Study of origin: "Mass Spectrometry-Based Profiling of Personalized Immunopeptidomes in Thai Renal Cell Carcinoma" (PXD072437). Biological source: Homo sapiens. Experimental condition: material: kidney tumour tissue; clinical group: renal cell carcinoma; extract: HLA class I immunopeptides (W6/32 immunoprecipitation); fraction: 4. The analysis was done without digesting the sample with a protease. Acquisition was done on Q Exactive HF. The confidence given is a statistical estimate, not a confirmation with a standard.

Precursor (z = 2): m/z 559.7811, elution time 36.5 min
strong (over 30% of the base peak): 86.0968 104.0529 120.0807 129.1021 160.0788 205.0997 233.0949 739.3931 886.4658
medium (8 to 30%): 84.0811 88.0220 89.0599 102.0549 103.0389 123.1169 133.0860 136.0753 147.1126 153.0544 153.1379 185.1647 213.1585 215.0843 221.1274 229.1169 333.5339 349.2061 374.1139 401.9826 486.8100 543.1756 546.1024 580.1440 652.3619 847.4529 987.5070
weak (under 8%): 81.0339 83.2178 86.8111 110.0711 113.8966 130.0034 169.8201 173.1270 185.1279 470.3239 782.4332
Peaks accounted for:
147.1126: y1
349.2061: y3
652.3619: y6
739.3931: y7
886.4658: y8
987.5070: y9
233.0949: b2
129.1021: y1-H2O
215.0843: b2-H2O
205.0997: a2
84.0811: immonium K-NH3
104.0529: immonium M
120.0807: immonium F
Likeliest peptide: MTFSGFVTTK
Match confidence: 0.99
Not ruled out: n/a
Chemical formula: C51H79N11O15S | Precursor error: -0.1 ppm | Intensity explained: 49% | Backbone bonds with an ion: 6 of 9 | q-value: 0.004 | Organism: Homo sapiens | Observed mass: 1117.548 Da